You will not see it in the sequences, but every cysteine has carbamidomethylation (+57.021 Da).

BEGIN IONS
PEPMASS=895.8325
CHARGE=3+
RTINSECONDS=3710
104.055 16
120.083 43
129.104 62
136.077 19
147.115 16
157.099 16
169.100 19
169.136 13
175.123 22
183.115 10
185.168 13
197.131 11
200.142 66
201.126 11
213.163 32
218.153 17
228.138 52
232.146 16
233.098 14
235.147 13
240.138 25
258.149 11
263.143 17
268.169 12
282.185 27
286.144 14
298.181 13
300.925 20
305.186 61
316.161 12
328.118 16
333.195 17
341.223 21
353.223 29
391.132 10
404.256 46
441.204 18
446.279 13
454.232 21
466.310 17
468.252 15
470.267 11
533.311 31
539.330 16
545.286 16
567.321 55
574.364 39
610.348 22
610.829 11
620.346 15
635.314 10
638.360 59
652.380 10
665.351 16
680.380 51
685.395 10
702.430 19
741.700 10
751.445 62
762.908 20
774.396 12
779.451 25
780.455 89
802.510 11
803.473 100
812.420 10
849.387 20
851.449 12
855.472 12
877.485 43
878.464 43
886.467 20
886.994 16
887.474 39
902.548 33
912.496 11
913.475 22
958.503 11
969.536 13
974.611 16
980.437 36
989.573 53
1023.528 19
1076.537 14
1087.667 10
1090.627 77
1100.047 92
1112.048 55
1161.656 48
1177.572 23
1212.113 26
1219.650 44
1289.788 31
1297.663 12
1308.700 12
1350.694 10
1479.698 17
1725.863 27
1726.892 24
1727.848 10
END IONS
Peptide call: VGEPAIAIGSPLGTNFATSVTQGIVSAK (confidence 99%)
PTMs: none; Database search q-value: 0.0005; Protein match: Trypsin-like peptidase domain-containing protein (RAK27_14345, A0AAW9KCJ5); Neutral mass: 2684.476 Da; Order taken from the database: V1-G2, P4-A5, G9-F16, G23-I24
Fragment assignments: y8 (803.473), y11 (1090.627), y2-H2O (200.142), a2 (129.104), b8 (751.445), y3 (305.186), b7 (638.360), b6 (567.321), y10 (989.573), y12 (1161.656), y4 (404.256), b10-H2O (877.485), Imm-F (120.083), y6 (574.364), y9 (902.548), internal-PAIA (353.223), internal-PAI (282.185), b5 (454.232), y7 (702.430), y2 (218.153), internal-PAIAI (466.310), b2 (157.099), a6 (539.330), y18-H2O++ (886.994), y1 (147.115), b7-H2O (620.346), b3 (286.144), internal-SPL (298.181), internal-PLG (268.169), y2-NH3 (201.126), a3 (258.149), y7-NH3 (685.395)

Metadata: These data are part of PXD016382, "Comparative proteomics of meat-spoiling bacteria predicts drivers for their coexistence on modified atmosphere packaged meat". Digestion protease: trypsin. The fragmentation method was HCD, and the measurements were made on Q Exactive HF-X.